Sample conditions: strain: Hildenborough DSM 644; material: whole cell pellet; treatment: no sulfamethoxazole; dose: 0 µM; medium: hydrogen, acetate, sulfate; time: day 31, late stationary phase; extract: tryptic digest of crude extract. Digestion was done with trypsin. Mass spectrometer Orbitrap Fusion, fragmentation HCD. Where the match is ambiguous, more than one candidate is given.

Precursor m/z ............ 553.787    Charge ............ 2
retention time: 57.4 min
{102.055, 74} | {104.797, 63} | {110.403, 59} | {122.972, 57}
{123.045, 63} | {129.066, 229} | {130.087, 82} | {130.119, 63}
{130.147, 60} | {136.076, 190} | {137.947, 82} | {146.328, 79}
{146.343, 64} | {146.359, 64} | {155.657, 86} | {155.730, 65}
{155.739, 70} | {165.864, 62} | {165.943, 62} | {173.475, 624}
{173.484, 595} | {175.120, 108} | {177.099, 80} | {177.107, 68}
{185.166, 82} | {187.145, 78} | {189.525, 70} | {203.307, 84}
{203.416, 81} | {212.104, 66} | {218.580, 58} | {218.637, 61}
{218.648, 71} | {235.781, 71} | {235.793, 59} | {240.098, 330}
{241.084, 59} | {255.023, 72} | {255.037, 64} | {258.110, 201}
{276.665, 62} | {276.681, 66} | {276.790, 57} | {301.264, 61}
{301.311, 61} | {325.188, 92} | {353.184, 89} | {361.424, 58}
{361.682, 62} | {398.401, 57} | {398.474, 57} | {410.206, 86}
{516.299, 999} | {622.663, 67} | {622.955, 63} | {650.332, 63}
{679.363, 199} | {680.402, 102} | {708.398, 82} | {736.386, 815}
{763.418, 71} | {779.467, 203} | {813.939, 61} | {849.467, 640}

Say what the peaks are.
y1 = 175.120, y4 = 516.299, y5 = 679.363, y6 = 736.386, y7 = 849.467, b2 = 258.110, b2-H2O = 240.098, b2-NH3 = 241.084, b3-H2O = 353.184, b4-H2O = 410.206, a1 = 102.055, imm Y = 136.076

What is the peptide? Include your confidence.
EQLGYPMLR (confidence 99%)

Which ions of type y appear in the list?
y1, y4, y5, y6 and y7.